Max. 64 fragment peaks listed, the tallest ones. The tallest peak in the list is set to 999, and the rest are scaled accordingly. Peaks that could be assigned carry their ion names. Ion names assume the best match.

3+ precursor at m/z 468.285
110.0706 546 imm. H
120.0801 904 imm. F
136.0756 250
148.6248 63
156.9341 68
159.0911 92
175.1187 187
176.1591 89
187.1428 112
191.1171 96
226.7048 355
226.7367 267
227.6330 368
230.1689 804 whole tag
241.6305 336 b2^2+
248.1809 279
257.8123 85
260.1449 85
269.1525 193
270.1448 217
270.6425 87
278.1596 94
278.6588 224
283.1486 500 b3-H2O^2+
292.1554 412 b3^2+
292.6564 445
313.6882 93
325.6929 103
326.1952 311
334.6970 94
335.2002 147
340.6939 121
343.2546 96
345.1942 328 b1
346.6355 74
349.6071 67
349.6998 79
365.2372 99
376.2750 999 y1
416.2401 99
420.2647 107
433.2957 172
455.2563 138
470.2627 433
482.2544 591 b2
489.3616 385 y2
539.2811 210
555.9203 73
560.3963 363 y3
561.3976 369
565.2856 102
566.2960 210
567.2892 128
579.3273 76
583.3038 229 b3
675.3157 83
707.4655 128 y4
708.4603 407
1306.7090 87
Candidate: (tmt)-DHTLFALK(tmt) (confidence 0.99)
Modified residues: a TMT 6/10/11-plex tag on the N-terminus and a TMT 6/10/11-plex tag on K8 | Formula: C60[13C]8H109N13[15N]2O16 | Monoisotopic mass: 1401.8386 Da | Explained intensity: 46% | Bond coverage: 7 of 7 | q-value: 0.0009 | Measured neutral mass: 1401.833 Da

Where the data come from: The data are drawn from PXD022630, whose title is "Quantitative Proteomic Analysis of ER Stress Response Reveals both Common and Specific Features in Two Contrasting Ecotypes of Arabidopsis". The sample originates from Arabidopsis thaliana. Sample details: material: whole seedlings. Digestion protease: trypsin. Acquired on Q Exactive with HCD.